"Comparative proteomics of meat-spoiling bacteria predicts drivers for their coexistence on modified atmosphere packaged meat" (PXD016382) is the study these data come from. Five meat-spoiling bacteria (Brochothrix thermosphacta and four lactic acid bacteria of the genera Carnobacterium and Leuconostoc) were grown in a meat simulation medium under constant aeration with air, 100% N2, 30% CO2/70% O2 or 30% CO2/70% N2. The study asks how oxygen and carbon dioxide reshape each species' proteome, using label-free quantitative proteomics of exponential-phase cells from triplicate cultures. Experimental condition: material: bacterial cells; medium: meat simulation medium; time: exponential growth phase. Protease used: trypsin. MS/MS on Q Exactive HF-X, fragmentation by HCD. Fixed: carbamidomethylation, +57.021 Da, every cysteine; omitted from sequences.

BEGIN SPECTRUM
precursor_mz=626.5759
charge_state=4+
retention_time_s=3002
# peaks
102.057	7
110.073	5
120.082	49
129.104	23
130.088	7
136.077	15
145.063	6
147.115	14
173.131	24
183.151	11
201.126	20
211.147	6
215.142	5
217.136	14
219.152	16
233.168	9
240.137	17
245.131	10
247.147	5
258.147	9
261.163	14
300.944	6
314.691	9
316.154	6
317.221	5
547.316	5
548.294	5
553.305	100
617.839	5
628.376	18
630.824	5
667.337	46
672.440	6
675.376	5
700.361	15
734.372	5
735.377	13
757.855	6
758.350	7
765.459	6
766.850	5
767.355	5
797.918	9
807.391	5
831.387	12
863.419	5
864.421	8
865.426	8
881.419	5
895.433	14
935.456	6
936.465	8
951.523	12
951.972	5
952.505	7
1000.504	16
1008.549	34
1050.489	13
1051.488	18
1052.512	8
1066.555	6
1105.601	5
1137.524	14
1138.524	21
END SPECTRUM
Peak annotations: 147.115 -> y1 +K | 547.316 -> y5 | 675.376 -> y6 +Q | 951.523 -> y8 +YI | 1066.555 -> y9 +D | 630.824 -> y11^2 +GH | 831.387 -> y15^2 | 895.433 -> y16^2 +K | 951.972 -> y17^2 +L | 1000.504 -> y18^2 +P | 667.337 -> y18^3 | 700.361 -> y19^3 +V | 145.063 -> b2 +GS | 258.147 -> b3 +L | 129.104 -> y1-H2O | 130.088 -> y1-NH3 | 240.137 -> b3-H2O | 102.057 -> imm E | 110.073 -> imm H | 120.082 -> imm F | 136.077 -> imm Y
Suggested sequence: GSLFVPLKGDNDGHDYIQSAIEK (confidence 0.99)
Mods: none; Formula: C111H171N29O37; Error: +14.1 ppm; Intensity explained: 36%; Cleavages seen: 13 of 22; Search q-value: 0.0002; Protein: UDP-N-acetylmuramoyl-tripeptide--D-alanyl-D-alanine ligase (murF, A0AAW9K2V8); Position in protein: 40-62; Species: Carnobacterium maltaromaticum; Precursor neutral mass: 2502.274 Da
Further peaks fit a co-eluting peptide: FPGGETLAYGLK, charge 2, m/z 626.84; its peaks: 245.131 -> b2 | 317.221 -> y3 | 765.459 -> y7 | 936.465 -> b9 | 1008.549 -> y10 | 1105.601 -> y11